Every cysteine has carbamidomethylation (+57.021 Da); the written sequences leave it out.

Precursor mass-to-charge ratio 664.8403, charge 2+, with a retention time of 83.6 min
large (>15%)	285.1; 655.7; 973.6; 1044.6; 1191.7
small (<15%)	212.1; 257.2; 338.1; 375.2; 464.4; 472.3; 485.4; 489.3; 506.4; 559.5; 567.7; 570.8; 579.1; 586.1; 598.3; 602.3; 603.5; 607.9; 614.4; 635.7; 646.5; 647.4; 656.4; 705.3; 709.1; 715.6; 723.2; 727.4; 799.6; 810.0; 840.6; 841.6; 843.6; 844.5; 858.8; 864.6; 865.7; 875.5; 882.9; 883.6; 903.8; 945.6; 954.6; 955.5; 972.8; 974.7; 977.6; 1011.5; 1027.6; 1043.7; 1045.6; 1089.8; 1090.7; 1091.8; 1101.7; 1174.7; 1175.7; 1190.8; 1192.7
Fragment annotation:
375.2,y3 +GYK(+8.01)
489.3,y4 +N
602.3,y5 +L
715.6,y6 +L
844.5,y7 +E
973.6,y8 +E
1044.6,y9 +A
1191.7,y10 +F
285.1,b2 +HF
485.4,b4 +AE
614.4,b5 +E
727.4,b6 +L
840.6,b7 +L
954.6,b8 +N
1011.5,b9 +G
472.3,y4-NH3
1027.6,y9-NH3
338.1,b3-H2O
257.2,a2
655.7,p-H2O++
603.5,y5 13C
841.6,b7 13C
974.7,y8 13C
1045.6,y9 13C
1192.7,y10 13C
Proposed sequence: HFAEELLNGYK(+8.01) - 99%
Modifications: a heavy SILAC label on K11; Elemental formula: C55[13C]6H89N13[15N]2O18; Share of listed intensity explained: 72%; Bond coverage: 9 of 10; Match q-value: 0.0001; Protein match: Putative universal stress protein SAV1710 (SAV1710, Q99TF3); Position in protein: 62-72; Precursor neutral mass: 1327.666 Da; Residues the ladder does not order: Y10-K11

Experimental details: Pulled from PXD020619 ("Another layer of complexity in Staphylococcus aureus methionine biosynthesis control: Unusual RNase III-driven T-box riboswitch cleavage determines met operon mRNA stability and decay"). organism=Staphylococcus aureus subsp. aureus str. Newman. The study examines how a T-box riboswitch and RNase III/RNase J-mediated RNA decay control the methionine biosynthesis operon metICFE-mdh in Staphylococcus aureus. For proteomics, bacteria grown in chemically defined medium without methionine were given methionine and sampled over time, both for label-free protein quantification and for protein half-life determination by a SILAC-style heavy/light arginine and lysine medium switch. The peptides result from digestion with trypsin. Tandem mass spectra were obtained by CID. Fragment tolerance: 0.5 m/z.